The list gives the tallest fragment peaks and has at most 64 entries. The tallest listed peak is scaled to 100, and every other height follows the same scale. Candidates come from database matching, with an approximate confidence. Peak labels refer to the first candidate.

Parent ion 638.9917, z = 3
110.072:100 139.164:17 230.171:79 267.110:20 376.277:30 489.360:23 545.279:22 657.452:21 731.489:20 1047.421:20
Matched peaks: 376.28 [y1 +K[+229.1629]]; 489.36 [y2 +L]; 731.49 [y4 +LE]; 545.28 [b3 +[+229.1629]-GEE]; 267.11 [internal EH]; 110.07 [immonium H]; 230.17 [intact tag]
Call: [+229.1629]-GEEEEDEHLELK[+229.1629]
Certainty: fairly high, 90%
Other possibilities: none
Modifications: a TMT 6/10/11-plex tag on the N-terminus and a TMT 6/10/11-plex tag on K12 | Calculated mass: 1913.9624 Da | Precursor error: -4.8 ppm | Intensity explained: 84% | Protein: Dolichyl-diphosphooligosaccharide--protein glycosyltransferase subunit 1 (rpn1, Q8AYB9) | Location: 81-92 | Measured neutral mass: 1913.953 Da

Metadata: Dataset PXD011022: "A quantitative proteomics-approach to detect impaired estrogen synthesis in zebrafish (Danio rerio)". Sample origin: Danio rerio. Protein digestion was performed with trypsin. Acquired on Q Exactive.